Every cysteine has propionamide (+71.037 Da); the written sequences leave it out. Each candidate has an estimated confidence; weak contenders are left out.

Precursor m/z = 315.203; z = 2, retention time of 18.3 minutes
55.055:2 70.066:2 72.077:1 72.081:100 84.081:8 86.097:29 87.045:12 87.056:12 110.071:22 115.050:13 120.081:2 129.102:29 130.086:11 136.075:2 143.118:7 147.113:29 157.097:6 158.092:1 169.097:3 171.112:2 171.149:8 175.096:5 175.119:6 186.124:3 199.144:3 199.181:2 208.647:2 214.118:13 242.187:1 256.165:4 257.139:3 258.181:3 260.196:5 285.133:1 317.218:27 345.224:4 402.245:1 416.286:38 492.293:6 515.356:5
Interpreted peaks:
147.113	y1+ +K
260.196	y2+ +I
317.218	y3+ +G
416.286	y4+ +V
208.647	y4++
515.356	y5+ +V
258.181	y5++
115.050	b2+ +GG
214.118	b3+ +V
129.102	y1-H2O+
130.086	y1-NH3+
242.187	y2-H2O+
87.056	a2+
186.124	a3+
143.118	internal GI-CO
157.097	internal GV
171.112	internal GI
171.149	internal VV-CO
199.144	internal VV
256.165	internal GVV
72.081	imm. V
84.081	imm. K-NH3
86.097	imm. L/I
Plausible peptides: {"GGVVGIK": "very high"}
Modified residues: none; Theoretical neutral mass: 628.3908 Da; Matched intensity: 83%; Bonds covered: 5 of 6; Protein: Fructose-bisphosphate aldolase A (ALDOA, P04075); Observed mass: 628.391 Da

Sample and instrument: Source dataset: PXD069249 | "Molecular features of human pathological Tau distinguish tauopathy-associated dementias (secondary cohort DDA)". The specimen is from Homo sapiens. Brain homogenised, sarkosyl-insoluble fraction isolated, FASP digestion with trypsin, C18 desalting; nanoLC (120 min gradient, C18) on Q Exactive, label-free DDA with HCD. Experimental condition: material: brain tissue, Brodmann area 39; extract: sarkosyl-insoluble fraction; clinical group: progressive supranuclear palsy. Peptides were generated by digestion with trypsin. Fragmentation by HCD; spectra measured on Q Exactive HF.